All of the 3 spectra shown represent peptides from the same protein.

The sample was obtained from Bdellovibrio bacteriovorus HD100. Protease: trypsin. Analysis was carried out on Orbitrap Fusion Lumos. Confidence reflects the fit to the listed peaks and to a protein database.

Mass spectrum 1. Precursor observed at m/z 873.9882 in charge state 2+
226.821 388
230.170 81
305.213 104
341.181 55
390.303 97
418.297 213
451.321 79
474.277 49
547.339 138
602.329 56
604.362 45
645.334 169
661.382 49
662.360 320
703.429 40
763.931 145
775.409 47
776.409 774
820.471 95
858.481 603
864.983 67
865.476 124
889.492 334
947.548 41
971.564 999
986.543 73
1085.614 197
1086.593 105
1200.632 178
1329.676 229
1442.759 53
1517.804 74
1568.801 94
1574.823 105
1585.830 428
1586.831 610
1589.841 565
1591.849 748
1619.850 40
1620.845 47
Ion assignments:
305.213	cleaved tag
341.181	int. VPGS
390.303	a1+
418.297	b1+
547.339	b2+
645.334	y6-NH3+
661.382	b3+
662.360	y6+
776.409	b4+
858.481	y8+
864.983	precursor-H2O++
865.476	precursor-NH3++
889.492	b5+
971.564	y9+
986.543	b6+
1085.614	b7+
1086.593	y10+
1200.632	y11+
1329.676	y12+
Hits: {"[+304.2071]-LENDIPVPGSVFR": 0.99}

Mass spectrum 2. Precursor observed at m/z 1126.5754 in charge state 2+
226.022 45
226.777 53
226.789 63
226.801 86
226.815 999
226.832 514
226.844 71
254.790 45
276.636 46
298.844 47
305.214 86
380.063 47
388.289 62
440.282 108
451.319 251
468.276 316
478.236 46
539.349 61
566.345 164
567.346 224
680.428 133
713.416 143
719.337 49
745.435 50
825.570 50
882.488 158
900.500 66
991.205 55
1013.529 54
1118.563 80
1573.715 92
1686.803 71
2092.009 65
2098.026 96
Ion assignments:
305.214	cleaved tag
440.282	a1+
451.319	y1+
468.276	b1+
539.349	a2+
566.345	y2+
567.346	b2+
680.428	b3+
713.416	y3+
882.488	b5+
1013.529	y6+
1686.803	b12+
Hits: {"[+304.2071]-YVLSDENNGGWFDK[+304.2071]": 0.99}

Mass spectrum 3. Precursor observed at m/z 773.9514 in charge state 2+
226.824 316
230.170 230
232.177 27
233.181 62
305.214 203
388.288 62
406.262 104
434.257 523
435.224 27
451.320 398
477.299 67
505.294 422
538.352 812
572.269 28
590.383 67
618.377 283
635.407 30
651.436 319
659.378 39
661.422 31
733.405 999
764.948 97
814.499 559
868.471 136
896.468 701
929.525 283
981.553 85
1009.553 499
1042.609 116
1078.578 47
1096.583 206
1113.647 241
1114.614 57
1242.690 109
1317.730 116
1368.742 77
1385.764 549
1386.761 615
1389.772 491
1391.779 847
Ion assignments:
305.214	cleaved tag
406.262	a1+
434.257	b1+
451.320	y1+
477.299	a2+
505.294	b2+
538.352	y2+
590.383	a3+
618.377	b3+
651.436	y3+
733.405	b4+
764.948	precursor-H2O++
814.499	y4+
868.471	a5+
896.468	b5+
929.525	y5+
981.553	a6+
1009.553	b6+
1042.609	y6+
1078.578	b7-H2O+
1096.583	b7+
1113.647	y7+
Hits: {"[+304.2071]-EALDYISK[+304.2071]": 0.99}

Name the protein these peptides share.
PLD phosphodiesterase domain-containing protein (Bd1257, Q6MNJ6).

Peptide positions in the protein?
LENDIPVPGSVFR (159-171), YVLSDENNGGWFDK (416-429), EALDYISK (698-705).

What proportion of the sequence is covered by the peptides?
The sequence coverage is 35 of 730 residues, equal to 5%.